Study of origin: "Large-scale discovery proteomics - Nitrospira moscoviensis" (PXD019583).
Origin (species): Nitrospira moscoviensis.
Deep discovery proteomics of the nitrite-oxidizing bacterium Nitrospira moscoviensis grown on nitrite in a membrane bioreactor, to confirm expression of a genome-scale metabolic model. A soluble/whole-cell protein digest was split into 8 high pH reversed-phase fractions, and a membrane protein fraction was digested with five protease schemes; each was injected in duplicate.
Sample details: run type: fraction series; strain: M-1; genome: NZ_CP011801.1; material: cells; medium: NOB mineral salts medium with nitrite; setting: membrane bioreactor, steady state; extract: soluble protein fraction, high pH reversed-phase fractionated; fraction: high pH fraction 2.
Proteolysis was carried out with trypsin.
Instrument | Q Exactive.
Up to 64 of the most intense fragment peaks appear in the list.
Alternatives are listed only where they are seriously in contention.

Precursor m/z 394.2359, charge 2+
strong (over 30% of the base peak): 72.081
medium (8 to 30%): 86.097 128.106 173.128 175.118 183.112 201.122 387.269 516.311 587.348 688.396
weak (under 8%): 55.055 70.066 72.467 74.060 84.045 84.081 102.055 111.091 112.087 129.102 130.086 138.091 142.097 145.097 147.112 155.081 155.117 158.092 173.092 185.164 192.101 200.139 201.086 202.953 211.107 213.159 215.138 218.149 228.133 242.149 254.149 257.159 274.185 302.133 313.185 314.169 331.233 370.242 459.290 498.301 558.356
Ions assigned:
y1 +R	175.118
y2 +V	274.185
y3 +I	387.269
y4 +E	516.311
y5 +A	587.348
y6 +T	688.396
b2 +VT	201.122
y1-17	158.092
y2-17	257.159
y3-17	370.242
y4-18	498.301
b2-18	183.112
b3-18	254.149
a2	173.128
int. TA-28	145.097
int. TA-18	155.081
int. TA	173.092
int. IV-28	185.164
int. AE	201.086
int. IV	213.159
int. TAE	302.133
int. AEI	314.169
imm V	72.081
imm T	74.060
imm E-18	84.045
imm L/I	86.097
imm E	102.055
imm R-17	112.087
Potential peptides:
1. VTAEIVR (prob. 99%)
Mods: none; Intensity explained: 80%; Organism: Nitrospira moscoviensis; Observed mass: 786.457 Da